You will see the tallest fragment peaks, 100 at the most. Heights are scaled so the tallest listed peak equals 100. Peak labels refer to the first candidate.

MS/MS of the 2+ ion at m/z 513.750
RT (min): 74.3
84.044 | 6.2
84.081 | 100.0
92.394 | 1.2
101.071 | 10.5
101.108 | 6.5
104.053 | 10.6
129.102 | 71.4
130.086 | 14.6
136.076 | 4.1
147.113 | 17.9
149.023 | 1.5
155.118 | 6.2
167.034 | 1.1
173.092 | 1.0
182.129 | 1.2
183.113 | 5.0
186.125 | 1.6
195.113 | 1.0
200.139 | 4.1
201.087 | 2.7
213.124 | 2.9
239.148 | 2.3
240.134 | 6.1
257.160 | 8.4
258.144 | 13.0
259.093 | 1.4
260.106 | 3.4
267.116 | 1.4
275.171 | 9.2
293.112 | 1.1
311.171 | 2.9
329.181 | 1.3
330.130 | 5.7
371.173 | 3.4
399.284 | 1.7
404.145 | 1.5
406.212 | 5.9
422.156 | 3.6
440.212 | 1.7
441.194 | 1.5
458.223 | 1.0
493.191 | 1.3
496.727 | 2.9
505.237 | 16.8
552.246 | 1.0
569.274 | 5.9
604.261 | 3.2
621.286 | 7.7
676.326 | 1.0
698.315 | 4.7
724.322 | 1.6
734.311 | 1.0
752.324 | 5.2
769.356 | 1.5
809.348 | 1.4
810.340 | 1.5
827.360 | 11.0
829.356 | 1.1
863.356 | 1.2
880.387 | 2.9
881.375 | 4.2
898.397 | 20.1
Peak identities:
  147.113 y1 +K
  275.171 y2 +Q
  406.212 y3 +M
  569.274 y4 +Y
  698.315 y5 +E
  827.360 y6 +E
  898.397 y7 +A
  200.139 b2 +KA
  329.181 b3 +E
  458.223 b4 +E
  621.286 b5 +Y
  752.324 b6 +M
  880.387 b7 +Q
  129.102 y1-H2O
  130.086 y1-NH3
  257.160 y2-H2O
  258.144 y2-NH3
  552.246 y4-NH3
  809.348 y6-H2O
  810.340 y6-NH3
  881.375 y7-NH3
  182.129 b2-H2O
  183.113 b2-NH3
  311.171 b3-H2O
  440.212 b4-H2O
  441.194 b4-NH3
  604.261 b5-NH3
  734.311 b6-H2O
  863.356 b7-NH3
  101.108 a1
  505.237 precursor-NH3++
  173.092 internal AE-CO
  201.087 internal AE
  259.093 internal EE
  260.106 internal MQ
  293.112 internal EY
  330.130 internal AEE
  404.145 internal EEY-H2O
  422.156 internal EEY
  493.191 internal AEEY
  84.044 imm E-H2O
  84.081 imm K-NH3
  101.071 imm Q
  104.053 imm M
  136.076 imm Y
Candidate: KAEEYMQK [0.99]
Mods: none
Calculated mass: 1025.4852 Da
Matched intensity: 91%
Bond coverage: 7 of 7
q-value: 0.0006
Neutral mass: 1025.485 Da
Order taken from the database: none

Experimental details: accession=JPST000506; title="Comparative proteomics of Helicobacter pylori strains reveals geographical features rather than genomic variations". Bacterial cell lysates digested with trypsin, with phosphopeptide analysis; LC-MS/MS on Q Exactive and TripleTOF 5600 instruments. The protease used was trypsin.